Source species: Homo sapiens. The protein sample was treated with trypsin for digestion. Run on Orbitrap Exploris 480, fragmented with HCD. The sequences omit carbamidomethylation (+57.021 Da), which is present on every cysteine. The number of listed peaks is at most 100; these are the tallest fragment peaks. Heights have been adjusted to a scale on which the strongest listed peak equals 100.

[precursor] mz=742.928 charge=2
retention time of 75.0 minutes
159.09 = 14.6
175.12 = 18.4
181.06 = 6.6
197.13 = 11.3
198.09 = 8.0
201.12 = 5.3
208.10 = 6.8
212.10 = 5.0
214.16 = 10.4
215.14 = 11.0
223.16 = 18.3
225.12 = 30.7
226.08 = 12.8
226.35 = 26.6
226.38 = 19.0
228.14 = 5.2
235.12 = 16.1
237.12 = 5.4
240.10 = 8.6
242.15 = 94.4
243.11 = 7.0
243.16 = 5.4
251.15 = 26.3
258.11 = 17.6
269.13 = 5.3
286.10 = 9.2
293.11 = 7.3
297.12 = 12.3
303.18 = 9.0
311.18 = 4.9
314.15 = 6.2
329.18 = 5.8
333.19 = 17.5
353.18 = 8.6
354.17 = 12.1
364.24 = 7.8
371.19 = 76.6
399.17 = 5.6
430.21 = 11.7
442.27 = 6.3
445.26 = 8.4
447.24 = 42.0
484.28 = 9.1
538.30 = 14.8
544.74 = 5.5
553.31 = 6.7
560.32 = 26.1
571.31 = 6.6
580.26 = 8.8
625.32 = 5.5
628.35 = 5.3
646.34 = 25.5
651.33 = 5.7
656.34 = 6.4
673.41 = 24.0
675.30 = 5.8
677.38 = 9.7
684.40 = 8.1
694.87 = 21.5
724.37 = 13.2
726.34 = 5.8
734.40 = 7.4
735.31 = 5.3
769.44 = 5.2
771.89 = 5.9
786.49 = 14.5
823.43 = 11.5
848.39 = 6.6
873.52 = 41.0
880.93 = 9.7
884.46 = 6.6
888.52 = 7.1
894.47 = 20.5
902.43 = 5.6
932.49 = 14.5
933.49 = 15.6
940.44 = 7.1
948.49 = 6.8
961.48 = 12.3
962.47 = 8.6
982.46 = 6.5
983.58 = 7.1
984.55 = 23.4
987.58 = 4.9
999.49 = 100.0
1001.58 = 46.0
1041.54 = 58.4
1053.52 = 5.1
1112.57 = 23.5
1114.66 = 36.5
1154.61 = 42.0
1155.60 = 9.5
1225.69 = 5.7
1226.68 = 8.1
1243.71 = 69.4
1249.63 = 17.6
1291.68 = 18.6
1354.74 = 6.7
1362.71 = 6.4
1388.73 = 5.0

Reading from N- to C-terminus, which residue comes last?
K, lysine.

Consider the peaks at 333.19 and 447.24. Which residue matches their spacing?
It works out to 114.05, which fits asparagine (N) (residue mass 114.04).

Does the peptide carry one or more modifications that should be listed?
No, nothing to report.

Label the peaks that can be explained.
333.19 -> y2 +WK, 447.24 -> y3 +N, 560.32 -> y4 +I, 673.41 -> y5 +L, 786.49 -> y6 +L, 873.52 -> y7 +S, 1001.58 -> y8 +Q, 1114.66 -> y9 +I, 1243.71 -> y10 +E, 242.15 -> b2 +LQ, 371.19 -> b3 +E, 484.28 -> b4 +I, 430.21 -> y3-NH3, 983.58 -> y8-H2O, 984.55 -> y8-NH3, 1225.69 -> y10-H2O, 1226.68 -> y10-NH3, 1354.74 -> y11-NH3, 677.38 -> y11-H2O++, 225.12 -> b2-NH3, 353.18 -> b3-H2O, 354.17 -> b3-NH3, 214.16 -> a2, 201.12 -> internal-SL, 228.14 -> internal-IN, 240.10 -> internal-QE-H2O, 258.11 -> internal-QE, 329.18 -> internal-IQS, 442.27 -> internal-IQSL, 159.09 -> imm W

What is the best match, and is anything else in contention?
LQEIQSLLINWK
Estimated confidence: 99%
Alternative assignments: none in contention

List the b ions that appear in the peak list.
b2, b3 and b4.

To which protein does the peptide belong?
Pleckstrin homology domain-containing family G member 3 (PLEKHG3, A1L390), residues 282 to 293.

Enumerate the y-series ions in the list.
y2, y3, y4, y5, y6, y7, y8, y9 and y10.

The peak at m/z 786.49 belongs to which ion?
You are looking at y6 at m/z 786.49, which corresponds to the last 6 residues (LLINWK), charge 1+.